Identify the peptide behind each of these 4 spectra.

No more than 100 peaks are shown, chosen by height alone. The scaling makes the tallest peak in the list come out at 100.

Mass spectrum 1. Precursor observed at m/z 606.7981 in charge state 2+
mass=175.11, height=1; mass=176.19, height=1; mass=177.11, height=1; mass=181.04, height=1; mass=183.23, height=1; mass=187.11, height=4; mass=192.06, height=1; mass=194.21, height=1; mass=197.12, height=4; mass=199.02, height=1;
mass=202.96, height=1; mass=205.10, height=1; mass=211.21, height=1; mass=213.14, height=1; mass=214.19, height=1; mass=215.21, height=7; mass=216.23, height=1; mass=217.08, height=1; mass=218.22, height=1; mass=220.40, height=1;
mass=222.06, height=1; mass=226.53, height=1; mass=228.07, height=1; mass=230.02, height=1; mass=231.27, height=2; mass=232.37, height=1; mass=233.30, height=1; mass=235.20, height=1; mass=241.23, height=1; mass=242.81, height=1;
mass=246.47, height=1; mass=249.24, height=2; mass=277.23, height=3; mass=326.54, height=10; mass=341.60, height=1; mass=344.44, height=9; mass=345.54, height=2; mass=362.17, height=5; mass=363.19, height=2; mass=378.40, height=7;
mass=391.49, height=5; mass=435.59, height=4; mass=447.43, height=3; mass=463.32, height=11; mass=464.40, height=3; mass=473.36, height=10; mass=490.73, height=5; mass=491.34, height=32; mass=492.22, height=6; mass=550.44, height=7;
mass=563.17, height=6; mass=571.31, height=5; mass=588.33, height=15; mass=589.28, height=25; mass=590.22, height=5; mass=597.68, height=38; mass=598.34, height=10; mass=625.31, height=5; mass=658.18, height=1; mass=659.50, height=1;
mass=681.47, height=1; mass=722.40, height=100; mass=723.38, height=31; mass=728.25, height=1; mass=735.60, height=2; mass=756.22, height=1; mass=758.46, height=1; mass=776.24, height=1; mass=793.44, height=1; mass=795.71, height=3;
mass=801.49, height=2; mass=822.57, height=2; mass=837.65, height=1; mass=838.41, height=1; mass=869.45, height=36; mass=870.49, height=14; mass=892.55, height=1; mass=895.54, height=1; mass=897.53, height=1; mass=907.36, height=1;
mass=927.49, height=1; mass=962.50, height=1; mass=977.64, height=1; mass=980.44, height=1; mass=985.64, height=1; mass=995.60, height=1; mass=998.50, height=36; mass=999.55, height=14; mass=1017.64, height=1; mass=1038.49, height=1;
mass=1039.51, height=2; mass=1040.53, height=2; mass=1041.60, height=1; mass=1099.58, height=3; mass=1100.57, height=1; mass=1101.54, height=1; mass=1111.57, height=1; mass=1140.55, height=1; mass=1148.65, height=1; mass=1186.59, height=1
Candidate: ITEFPFSSER - high
Elemental formula: C55H81N13O18
Mass error: -0.5 ppm
Share of listed intensity explained: 72%
Bond coverage: 6 of 9
Observed mass: 1211.582 Da
Identified fragments: y6 (722.40); prec-H2O 2+ (597.68); y8 (998.50); y7 (869.45); b4 (491.34); y6 iso1 (723.38); b5 (588.33); y7 iso1 (870.49); y8 iso1 (999.55); a4 (463.32); b4-H2O (473.36); y9 2+ (550.44); b2 (215.21); b4 iso1 (492.22); y5 (625.31); y8-H2O 2+ (490.73); b5-NH3 (571.31); b2-H2O (197.12); a2 (187.11); y9 (1099.58); b7 (822.57); y9 iso1 (1100.57)

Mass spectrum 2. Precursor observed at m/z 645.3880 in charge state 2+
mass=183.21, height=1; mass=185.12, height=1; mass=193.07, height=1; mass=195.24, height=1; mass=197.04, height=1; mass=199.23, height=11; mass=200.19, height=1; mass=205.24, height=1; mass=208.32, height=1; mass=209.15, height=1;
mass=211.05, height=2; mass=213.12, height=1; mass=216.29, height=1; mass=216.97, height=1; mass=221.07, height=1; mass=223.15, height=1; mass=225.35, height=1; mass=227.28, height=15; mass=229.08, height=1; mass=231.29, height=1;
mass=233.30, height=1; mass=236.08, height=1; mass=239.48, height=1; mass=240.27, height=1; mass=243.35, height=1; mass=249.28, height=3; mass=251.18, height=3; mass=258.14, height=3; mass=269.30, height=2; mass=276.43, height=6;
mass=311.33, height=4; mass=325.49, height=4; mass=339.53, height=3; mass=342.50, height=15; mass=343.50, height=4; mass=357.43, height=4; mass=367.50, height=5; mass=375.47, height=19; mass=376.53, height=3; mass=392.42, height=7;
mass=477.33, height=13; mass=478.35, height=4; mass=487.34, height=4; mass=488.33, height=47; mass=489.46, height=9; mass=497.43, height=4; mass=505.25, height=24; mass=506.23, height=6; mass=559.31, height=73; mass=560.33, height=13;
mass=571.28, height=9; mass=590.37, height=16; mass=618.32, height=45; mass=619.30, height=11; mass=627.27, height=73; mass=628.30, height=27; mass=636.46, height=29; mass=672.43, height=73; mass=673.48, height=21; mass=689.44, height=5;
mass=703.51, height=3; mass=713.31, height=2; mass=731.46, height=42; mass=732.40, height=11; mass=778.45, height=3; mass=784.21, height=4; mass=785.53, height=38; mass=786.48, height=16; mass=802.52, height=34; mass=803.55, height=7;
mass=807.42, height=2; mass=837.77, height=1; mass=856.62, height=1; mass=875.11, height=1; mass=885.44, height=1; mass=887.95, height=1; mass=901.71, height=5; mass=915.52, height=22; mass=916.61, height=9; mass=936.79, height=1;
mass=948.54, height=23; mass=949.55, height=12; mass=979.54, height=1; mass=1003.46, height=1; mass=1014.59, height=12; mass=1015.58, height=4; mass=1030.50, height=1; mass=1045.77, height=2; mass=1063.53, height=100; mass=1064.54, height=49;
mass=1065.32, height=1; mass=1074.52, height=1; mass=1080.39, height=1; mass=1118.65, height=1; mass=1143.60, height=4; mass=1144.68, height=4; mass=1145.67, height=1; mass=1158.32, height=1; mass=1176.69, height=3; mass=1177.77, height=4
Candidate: LLDYLLALVEK - high
Elemental formula: C62H104N12O17
Mass error: -2.2 ppm
Share of listed intensity explained: 76%
Bond coverage: 10 of 10
Observed mass: 1288.761 Da
Identified fragments: y9 (1063.53); y6 (672.43); y5 (559.31); y9 iso1 (1064.54); y4 (488.33); b5 (618.32); b6 (731.46); y7 (785.53); b7 (802.52); prec-H2O 2+ (636.46); b4 (505.25); y8 (948.54); b8 (915.52); y6 iso1 (673.48); y7 iso1 (786.48); a5 (590.37); b2 (227.28); y5 iso1 (560.33); a4 (477.33); b9 (1014.59); y8 iso1 (949.55); b5 iso1 (619.30); b6 iso1 (732.40); a2 (199.23); b8 iso1 (916.61); y4 iso1 (489.46); b7 iso1 (803.55); b4 iso1 (506.23); b10 (1143.60); b4-H2O (487.34); b10 iso1 (1144.68); b9 iso1 (1015.58); y2-H2O (258.14); y10 (1176.69); a6 (703.51)

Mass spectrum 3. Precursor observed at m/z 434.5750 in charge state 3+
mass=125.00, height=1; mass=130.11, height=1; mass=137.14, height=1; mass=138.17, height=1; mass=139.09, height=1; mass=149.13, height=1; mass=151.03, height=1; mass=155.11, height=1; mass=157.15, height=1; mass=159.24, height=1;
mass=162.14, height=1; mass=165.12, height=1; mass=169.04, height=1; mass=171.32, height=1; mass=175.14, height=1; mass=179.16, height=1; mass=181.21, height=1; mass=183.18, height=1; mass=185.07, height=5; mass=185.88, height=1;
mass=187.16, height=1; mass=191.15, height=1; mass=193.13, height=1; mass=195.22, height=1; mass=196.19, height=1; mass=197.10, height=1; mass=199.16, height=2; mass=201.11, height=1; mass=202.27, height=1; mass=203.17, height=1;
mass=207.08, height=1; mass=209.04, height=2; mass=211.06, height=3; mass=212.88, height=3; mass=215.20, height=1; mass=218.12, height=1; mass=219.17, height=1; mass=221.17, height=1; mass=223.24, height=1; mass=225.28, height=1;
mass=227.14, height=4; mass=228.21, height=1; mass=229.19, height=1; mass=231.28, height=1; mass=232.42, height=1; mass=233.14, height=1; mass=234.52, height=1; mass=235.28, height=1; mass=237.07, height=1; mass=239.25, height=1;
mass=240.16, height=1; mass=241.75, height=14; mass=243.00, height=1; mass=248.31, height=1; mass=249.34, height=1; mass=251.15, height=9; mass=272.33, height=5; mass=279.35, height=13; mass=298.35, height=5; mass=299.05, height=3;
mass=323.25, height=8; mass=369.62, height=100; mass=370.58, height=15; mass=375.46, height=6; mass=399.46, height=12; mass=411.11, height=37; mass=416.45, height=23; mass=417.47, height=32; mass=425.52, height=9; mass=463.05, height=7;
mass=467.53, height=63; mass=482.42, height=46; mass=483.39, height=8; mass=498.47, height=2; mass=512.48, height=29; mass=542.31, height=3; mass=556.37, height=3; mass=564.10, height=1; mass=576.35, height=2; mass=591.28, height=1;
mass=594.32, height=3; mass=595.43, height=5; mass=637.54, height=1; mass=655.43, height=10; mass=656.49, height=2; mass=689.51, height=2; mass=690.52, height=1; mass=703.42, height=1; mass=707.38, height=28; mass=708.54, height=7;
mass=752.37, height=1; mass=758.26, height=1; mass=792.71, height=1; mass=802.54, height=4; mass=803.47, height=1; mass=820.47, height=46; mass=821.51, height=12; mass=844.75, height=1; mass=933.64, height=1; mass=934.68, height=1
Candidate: DYVSEIIIPPR - high
Elemental formula: C60H96N14O18
Mass error: +0.4 ppm
Share of listed intensity explained: 54%
Bond coverage: 7 of 10
Observed mass: 1300.703 Da
Identified fragments: b8 2+ (467.53); y4 (482.42); b7 (820.47); b7 2+ (411.11); y9 2+ (512.48); b6 (707.38); y4 2+ (241.75); b2 (279.35); b7 iso1 (821.51); a2 (251.15); y4 iso1 (483.39); y8 2+ (463.05); y3 2+ (185.07); y5 2+ (298.35); y5 (595.43); y2 (272.33); b7-H2O (802.54); b5 (594.32); b5-H2O (576.35); b7-H2O iso1 (803.47)

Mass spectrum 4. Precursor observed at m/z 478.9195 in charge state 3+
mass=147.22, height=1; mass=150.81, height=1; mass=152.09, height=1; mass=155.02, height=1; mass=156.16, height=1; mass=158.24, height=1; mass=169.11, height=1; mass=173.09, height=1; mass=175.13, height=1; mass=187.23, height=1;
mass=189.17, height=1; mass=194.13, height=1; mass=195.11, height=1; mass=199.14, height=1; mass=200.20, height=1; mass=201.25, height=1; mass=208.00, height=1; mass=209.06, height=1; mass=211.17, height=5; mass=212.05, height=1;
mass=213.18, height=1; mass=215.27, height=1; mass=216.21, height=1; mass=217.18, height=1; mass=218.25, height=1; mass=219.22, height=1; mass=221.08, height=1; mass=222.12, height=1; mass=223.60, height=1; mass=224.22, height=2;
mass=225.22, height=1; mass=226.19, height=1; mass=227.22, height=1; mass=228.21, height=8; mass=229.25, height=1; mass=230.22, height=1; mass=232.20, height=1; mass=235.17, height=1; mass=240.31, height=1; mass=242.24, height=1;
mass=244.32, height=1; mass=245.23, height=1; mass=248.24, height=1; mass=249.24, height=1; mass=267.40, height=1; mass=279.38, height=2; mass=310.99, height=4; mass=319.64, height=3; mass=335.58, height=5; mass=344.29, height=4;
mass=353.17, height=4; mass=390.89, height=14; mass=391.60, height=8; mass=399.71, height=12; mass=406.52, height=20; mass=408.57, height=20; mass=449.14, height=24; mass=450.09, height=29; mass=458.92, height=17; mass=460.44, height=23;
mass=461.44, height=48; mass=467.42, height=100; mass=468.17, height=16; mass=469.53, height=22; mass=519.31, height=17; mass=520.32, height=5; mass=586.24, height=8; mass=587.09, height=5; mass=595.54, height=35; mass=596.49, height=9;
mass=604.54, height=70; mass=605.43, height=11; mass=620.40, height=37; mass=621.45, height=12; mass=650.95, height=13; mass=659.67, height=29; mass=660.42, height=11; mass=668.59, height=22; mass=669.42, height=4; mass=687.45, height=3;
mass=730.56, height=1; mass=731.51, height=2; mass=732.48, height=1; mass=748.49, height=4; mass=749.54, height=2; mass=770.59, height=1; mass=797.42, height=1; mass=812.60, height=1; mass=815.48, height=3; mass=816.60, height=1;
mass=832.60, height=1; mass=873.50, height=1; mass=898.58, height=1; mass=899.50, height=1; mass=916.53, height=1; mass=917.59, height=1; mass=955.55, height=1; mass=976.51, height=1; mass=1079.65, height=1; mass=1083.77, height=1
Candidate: VQKDDTQTISTAK - high
Elemental formula: C59H103N17O24
Mass error: +0.3 ppm
Share of listed intensity explained: 45%
Bond coverage: 7 of 12
Observed mass: 1433.737 Da
Identified fragments: y11 2+ (604.54); y6 (620.40); y11-H2O 2+ (595.54); y12-H2O 2+ (659.67); y12 2+ (668.59); b7 2+ (408.57); y4 (406.52); y5 (519.31); b8 2+ (458.92); y6 iso1 (621.45); b2 (228.21); b5 (586.24); y5 iso1 (520.32); b2-NH3 (211.17); y6 2+ (310.99); b6 2+ (344.29); y7 (748.49); b7 (815.48); b6 (687.45); y7 iso1 (749.54); b7 iso1 (816.60)

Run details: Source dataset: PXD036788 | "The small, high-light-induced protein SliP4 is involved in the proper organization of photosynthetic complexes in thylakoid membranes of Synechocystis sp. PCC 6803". Sample origin: Synechocystis sp. PCC 6803. The digesting enzyme was trypsin. These spectra were measured on LTQ Orbitrap Velos. Fragment m/z values are accurate only to about 0.5.